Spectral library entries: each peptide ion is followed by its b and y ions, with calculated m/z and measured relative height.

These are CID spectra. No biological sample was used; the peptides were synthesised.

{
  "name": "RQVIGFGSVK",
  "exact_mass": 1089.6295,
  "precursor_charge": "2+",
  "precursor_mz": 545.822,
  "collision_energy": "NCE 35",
  "peakList": [[246.1812,170,"y2"],[269.1552,50,"y5 2+"],[285.1670,40,"b2"],[333.2133,50,"y3"],[351.2083,70,"b6 2+"],[354.2080,20,"y7 2+"],[379.7190,40,"b7 2+"],[384.2354,70,"b3"],[390.2347,170,"y4"],[423.2350,90,"b8 2+"],[467.7715,200,"y9 2+"],[472.7693,30,"b9 2+"],[497.3195,350,"b4"],[537.3031,999,"y5"],[554.3409,150,"b5"],[594.3246,280,"y6"],[701.4093,310,"b6"],[707.4086,50,"y7"],[758.4308,260,"b7"],[806.4771,70,"y8"],[845.4628,589,"b8"],[934.5356,140,"y9"],[944.5312,989,"b9"]]
}

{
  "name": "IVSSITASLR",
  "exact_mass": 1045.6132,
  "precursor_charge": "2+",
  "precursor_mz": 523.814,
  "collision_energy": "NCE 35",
  "peakList": [[175.1190,20,"y1"],[213.1598,280,"b2"],[288.2030,20,"y2"],[300.1918,60,"b3"],[375.2350,70,"y3"],[387.2238,70,"b4"],[417.7376,50,"y8 2+"],[446.2722,130,"y4"],[467.2718,50,"y9 2+"],[500.3079,280,"b5"],[547.3198,719,"y5"],[601.3555,40,"b6"],[660.4039,250,"y6"],[672.3926,20,"b7"],[747.4359,130,"y7"],[834.4680,999,"y8"],[872.5088,20,"b9"],[933.5364,20,"y9"]]
}

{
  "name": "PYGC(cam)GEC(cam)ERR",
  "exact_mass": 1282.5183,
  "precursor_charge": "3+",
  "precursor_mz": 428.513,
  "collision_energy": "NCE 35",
  "peakList": [[166.1137,50,"y2 2+"],[175.1190,10,"y1"],[261.1234,60,"b2"],[310.6503,50,"y4 2+"],[318.1448,10,"b3"],[331.2201,20,"y2"],[403.6823,20,"y6 2+"],[483.6976,40,"y7 2+"],[512.2084,999,"y8 2+"],[593.7401,739,"y9 2+"],[953.3128,20,"b8"]]
}

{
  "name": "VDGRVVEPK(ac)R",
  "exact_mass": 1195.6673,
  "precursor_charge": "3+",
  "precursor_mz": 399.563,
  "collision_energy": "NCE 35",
  "peakList": [[175.1190,30,"y1"],[215.1026,130,"b2"],[221.6423,130,"y3 2+"],[286.1635,20,"y4 2+"],[313.6847,60,"b6 2+"],[345.2245,20,"y2"],[378.2060,230,"b7 2+"],[428.2252,10,"b4"],[442.2773,360,"y3"],[491.7932,639,"y8 2+"],[527.2936,40,"b5"],[549.3067,999,"y9 2+"],[571.3198,100,"y4"],[626.3621,30,"b6"],[670.3882,10,"y5"],[755.4046,40,"b7"]]
}

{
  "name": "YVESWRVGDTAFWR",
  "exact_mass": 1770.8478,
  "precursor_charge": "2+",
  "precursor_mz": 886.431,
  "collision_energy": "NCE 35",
  "peakList": [[361.1983,20,"y2"],[508.2667,20,"y3"],[579.3038,20,"y4"],[647.3280,40,"y10 2+"],[680.3515,999,"y5"],[690.8440,330,"y11 2+"],[755.3653,20,"y12 2+"],[795.3784,30,"y6"],[804.8995,20,"y13 2+"],[821.3940,70,"b6"],[852.3999,120,"y7"],[920.4625,20,"b7"],[951.4683,130,"y8"],[977.4839,10,"b8"],[1092.5109,939,"b9"],[1193.5586,20,"b10"],[1264.5957,40,"b11"],[1411.6641,70,"b12"],[1597.7434,50,"b13"]]
}

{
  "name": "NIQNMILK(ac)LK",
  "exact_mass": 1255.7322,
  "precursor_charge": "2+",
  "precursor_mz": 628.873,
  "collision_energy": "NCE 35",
  "peakList": [[228.1343,150,"b2"],[260.1969,140,"y2"],[356.1928,130,"b3"],[430.3024,509,"y3"],[470.2358,90,"b4"],[515.3099,569,"y8 2+"],[543.3865,500,"y4"],[555.8206,20,"b9 2+"],[571.8519,140,"y9 2+"],[601.2762,280,"b5"],[656.4705,400,"y5"],[714.3604,180,"b6"],[787.5110,190,"y6"],[827.4444,170,"b7"],[901.5540,579,"y7"],[997.5499,180,"b8"],[1029.6125,999,"y8"],[1110.6340,360,"b9"]]
}

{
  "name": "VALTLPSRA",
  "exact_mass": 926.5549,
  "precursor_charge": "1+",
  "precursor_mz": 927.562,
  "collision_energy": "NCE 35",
  "peakList": [[333.1881,11,"y3"],[385.2445,97,"b4"],[430.2408,322,"y4"],[498.3286,161,"b5"],[543.3250,279,"y5"],[644.3726,118,"y6"],[757.4567,54,"y7"],[828.4938,32,"y8"],[838.5145,999,"b8"]]
}